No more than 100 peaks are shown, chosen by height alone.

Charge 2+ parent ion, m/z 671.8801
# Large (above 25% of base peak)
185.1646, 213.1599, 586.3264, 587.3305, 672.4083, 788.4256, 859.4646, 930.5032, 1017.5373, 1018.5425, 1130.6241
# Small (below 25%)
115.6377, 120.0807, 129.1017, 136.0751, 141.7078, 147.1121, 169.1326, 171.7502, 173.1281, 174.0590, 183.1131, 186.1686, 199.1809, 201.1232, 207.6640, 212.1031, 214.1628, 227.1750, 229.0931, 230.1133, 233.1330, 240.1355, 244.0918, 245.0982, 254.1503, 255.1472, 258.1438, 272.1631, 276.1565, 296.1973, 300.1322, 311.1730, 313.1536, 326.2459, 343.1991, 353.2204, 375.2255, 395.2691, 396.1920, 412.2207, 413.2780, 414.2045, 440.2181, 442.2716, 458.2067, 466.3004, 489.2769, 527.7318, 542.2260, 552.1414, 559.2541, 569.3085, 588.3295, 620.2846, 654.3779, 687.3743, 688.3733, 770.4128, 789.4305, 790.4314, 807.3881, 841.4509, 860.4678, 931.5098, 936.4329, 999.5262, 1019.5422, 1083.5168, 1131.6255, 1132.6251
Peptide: VIISAATTPNVEK [99%]
Modifications: none
Monoisotopic mass: 1341.7504 Da
Explained intensity: 76%
Backbone bonds with an ion: 11 of 12
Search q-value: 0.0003
Order not shown by the fragments: V1-I2
Labelled peaks: 185.1646 [a(2)] | 213.1599 [b(2)] | 586.3264 [y(5)] | 1017.5373 [y(10)] | 1018.5425 [y(10)+i] | 1130.6241 [y(11)] | 859.4646 [y(8)] | 788.4256 [y(7)] | 930.5032 [y(9)] | 587.3305 [y(5)+i] | 1131.6255 [y(11)+i] | 687.3743 [y(6)] | 860.4678 [y(8)+i] | 931.5098 [y(9)+i] | 789.4305 [y(7)+i] | 214.1628 [b(2)+i] | 254.1503 [internal ISA-H2O] | 1019.5422 [y(10)+2i] | 186.1686 [a(2)+i] | 326.2459 [b(3)] | 440.2181 [internal PNVE] | 311.1730 [internal PNV] | 212.1031 [internal PN] | 1132.6251 [y(11)+2i] | 276.1565 [y(2)] | 688.3733 [y(6)+i] | 413.2780 [b(4)] | 258.1438 [y(2)-H2O] | 999.5262 [y(10)-H2O] | 414.2045 [internal TTPN] | 412.2207 [internal TPNV] | 395.2691 [b(4)-H2O] | 375.2255 [y(3)] | 147.1121 [y(1)] | 272.1631 [internal ISA] | 569.3085 [y(5)-NH3] | 343.1991 [internal ISAA] | 790.4314 [y(7)+2i] | 588.3295 [y(5)+2i] | 770.4128 [y(7)-H2O] | 313.1536 [internal TPN] | 841.4509 [y(8)-H2O] | 489.2769 [y(4)] | 466.3004 [b(5)-H2O]

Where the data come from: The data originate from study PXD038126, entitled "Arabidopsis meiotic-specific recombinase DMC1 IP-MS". The sample originates from Arabidopsis thaliana. Recorded for this sample: treatment: anti-FLAG immunoprecipitation. The protein sample was treated with trypsin for digestion. The fragmentation method was HCD, and the measurements were made on Orbitrap Fusion Lumos.